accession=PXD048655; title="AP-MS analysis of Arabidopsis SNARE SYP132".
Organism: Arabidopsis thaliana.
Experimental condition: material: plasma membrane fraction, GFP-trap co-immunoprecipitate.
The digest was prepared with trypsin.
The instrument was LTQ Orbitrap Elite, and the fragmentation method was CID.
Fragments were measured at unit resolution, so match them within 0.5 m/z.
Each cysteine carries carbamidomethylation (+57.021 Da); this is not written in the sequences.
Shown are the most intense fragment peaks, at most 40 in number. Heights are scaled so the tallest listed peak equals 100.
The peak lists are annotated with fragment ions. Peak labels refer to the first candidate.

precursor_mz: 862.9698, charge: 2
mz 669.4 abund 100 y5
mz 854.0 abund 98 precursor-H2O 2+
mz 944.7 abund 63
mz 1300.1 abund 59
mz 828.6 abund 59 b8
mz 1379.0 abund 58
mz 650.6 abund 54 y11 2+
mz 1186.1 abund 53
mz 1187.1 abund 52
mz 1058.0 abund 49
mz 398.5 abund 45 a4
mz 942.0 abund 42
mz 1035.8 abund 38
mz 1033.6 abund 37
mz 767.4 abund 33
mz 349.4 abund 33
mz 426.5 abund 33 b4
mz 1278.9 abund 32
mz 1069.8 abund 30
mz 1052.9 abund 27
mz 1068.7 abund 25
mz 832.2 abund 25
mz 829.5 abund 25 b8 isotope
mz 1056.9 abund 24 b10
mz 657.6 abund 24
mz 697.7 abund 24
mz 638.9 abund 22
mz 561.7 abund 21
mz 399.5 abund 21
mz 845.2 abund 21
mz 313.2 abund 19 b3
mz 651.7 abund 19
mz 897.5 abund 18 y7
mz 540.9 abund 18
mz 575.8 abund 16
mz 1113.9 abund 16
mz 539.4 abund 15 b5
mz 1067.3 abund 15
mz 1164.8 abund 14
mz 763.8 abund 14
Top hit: LKALIN[+0.9840]SSEVMLFMK 0.35; or anything else 0.65
Observed mass: 1723.925 Da